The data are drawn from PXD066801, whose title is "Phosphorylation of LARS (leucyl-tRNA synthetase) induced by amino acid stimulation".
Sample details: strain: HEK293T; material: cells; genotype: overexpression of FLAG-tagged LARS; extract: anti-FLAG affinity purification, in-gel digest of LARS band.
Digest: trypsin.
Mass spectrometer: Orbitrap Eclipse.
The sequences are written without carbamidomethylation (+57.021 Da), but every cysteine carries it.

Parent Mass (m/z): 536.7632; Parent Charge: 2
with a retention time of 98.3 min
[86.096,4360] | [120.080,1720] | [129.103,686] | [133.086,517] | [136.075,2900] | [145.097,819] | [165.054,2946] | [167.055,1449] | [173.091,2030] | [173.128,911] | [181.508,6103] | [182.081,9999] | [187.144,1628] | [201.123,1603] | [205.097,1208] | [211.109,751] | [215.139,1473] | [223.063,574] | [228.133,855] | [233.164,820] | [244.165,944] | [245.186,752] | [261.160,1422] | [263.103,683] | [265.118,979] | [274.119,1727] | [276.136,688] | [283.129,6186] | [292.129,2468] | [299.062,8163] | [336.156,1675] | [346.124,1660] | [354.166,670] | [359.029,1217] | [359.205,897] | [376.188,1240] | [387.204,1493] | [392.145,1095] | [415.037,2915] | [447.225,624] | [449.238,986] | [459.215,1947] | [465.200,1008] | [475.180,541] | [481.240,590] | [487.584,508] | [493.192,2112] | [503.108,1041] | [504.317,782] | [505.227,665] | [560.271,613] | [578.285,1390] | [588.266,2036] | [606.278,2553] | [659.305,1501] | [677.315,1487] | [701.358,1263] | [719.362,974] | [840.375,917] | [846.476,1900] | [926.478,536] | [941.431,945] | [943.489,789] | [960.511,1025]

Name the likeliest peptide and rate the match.
#1 ITEDFIATY, probability 99%

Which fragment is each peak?
86.10 is Imm-L/I | 120.08 is Imm-F | 136.08 is Imm-Y | 182.08 is y1 | 187.14 is a2 | 215.14 is b2 | 265.12 is y2-H2O | 283.13 is y2 | 336.16 is y3-H2O | 346.12 is int TED | 354.17 is y3 | 376.19 is int DFI | 392.15 is int EDF | 447.23 is int DFIA | 449.24 is y4-H2O | 493.19 is int TEDF | 505.23 is int EDFI | 578.29 is a5 | 588.27 is b5-H2O | 606.28 is b5 | 701.36 is b6-H2O | 719.36 is b6 | 840.38 is y7-H2O | 941.43 is y8-H2O

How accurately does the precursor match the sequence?
That is an error of -0.6 ppm, since the calculated m/z is 536.7635.